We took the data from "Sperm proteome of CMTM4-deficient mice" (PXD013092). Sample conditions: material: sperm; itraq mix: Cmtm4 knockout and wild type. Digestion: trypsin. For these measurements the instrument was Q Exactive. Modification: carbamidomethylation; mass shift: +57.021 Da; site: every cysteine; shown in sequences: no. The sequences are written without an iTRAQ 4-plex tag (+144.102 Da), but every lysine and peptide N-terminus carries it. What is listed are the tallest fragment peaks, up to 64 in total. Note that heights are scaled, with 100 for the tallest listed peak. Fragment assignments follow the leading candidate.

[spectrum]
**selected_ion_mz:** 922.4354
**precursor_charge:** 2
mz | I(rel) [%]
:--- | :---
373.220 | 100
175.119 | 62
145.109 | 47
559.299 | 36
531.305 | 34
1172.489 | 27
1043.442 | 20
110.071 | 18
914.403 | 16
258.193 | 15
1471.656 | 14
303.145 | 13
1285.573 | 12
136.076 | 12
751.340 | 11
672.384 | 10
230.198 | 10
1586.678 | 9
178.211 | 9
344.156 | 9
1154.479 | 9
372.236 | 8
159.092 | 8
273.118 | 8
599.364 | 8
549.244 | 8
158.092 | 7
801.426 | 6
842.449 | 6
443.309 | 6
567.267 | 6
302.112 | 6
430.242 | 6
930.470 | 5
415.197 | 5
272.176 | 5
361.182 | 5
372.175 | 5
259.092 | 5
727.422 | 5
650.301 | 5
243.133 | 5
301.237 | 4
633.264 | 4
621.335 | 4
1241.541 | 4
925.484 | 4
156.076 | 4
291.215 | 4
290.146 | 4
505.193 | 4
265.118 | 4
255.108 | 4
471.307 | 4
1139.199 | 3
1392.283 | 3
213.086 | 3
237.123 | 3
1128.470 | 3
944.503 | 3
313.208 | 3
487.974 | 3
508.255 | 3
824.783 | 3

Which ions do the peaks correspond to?
136.076  immonium Y
145.109  tag ion
158.092  y1-NH3
159.092  immonium W
175.119  y1
230.198  a1
237.123  int YT-CO
243.133  int IE
258.193  b1
259.092  int EE
265.118  int YT
273.118  y2-NH3
290.146  y2
302.112  int DW
344.156  y3-NH3
361.182  y3
372.175  int IEE
373.220  b2
415.197  int DWI
531.305  a3
549.244  y5
559.299  b3
633.264  y6-NH3
672.384  b4
751.340  y7
801.426  b5
914.403  y8
930.470  b6
1043.442  y9
1154.479  y10-H2O
1172.489  y10
1285.573  y11
1471.656  y12
1586.678  y13

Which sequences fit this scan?
1. IDWIEEYTTGMADR (prob. 99%)

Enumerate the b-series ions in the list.
b1, b2, b3, b4, b5 and b6.